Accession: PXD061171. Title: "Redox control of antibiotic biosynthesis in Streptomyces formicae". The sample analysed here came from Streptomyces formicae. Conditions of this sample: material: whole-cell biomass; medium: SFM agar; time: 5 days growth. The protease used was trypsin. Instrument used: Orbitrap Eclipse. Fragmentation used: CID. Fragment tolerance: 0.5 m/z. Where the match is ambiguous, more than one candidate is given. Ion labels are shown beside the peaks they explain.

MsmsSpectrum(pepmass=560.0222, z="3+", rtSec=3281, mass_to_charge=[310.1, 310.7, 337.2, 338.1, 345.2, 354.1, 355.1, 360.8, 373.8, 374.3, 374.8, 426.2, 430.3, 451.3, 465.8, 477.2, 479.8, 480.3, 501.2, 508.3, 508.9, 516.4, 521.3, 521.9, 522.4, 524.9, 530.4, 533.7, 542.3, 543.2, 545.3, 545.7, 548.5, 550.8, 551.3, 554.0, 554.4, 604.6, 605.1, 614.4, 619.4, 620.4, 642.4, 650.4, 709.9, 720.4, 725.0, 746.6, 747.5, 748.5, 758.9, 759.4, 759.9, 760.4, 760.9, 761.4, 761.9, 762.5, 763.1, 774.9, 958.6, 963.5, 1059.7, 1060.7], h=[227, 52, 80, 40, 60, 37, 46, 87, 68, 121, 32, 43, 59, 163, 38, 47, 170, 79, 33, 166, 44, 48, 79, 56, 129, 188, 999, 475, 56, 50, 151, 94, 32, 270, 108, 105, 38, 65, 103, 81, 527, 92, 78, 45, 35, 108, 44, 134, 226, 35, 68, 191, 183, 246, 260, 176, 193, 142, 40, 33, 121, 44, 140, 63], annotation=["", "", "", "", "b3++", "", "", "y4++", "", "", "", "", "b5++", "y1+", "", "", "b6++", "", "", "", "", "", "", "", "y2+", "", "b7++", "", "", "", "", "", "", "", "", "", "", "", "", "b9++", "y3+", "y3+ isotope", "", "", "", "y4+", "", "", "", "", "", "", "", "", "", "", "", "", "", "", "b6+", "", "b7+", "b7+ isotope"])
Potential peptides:
#1 (tmtpro)-RVEVAVTPAK(tmtpro) (0.99)
Modified residues: a TMTpro tag on the N-terminus and a TMTpro tag on K10
Calculated monoisotopic mass: 1677.0434 Da
Mass error: +0.8 ppm
Intensity explained: 35%
Cleavages seen: 6 of 9
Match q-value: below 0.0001
Species: Streptomyces formicae